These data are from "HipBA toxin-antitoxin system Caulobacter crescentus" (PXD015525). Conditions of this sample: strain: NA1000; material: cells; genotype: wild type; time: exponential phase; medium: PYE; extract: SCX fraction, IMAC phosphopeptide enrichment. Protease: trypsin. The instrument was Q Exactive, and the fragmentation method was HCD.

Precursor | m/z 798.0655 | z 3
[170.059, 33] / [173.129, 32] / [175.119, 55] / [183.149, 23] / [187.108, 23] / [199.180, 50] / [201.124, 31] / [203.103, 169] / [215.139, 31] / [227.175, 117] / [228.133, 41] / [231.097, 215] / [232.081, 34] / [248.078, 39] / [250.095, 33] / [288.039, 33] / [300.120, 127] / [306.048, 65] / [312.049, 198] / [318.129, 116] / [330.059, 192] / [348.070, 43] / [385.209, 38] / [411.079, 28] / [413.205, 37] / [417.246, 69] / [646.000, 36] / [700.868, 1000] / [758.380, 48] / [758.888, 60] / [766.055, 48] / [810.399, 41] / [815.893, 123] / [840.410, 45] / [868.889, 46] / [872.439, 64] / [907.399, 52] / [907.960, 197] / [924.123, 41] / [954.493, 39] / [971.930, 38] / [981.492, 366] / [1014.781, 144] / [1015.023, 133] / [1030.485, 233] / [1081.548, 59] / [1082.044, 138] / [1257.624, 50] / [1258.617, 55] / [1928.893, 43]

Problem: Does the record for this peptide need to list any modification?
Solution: No modifications to list.

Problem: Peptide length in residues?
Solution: Residues: 21.

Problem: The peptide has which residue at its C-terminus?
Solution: R = arginine.

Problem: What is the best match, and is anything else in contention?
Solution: TESIFALDDPSPNRIGFDLER, 99%

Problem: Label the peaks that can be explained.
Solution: internal SI-CO = 173.129; y1 = 175.119; internal SI = 201.124; a2 = 203.103; b2 = 231.097; b3-H2O = 300.120; b3 = 318.129; b4-H2O = 413.205; y3 = 417.246; y12++ = 700.868; y13++ = 758.380; y13++ M+1 = 758.888; y14++ = 815.893; y15++ = 872.439; y16++ = 907.960; y17++ = 981.492; y19++ = 1081.548; y19++ M+1 = 1082.044

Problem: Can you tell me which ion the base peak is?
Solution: m/z 700.868 is y12++: the last 12 residues (PSPNRIGFDLER), charge 2+.

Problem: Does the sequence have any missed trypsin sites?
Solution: 1 missed: after R14.

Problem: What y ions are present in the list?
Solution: y1, y3, y12, y13, y14, y15, y16, y17 and y19.

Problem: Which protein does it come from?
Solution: Phenylalanine-4-hydroxylase (phhA, Q9A7V7), residues 197 to 217.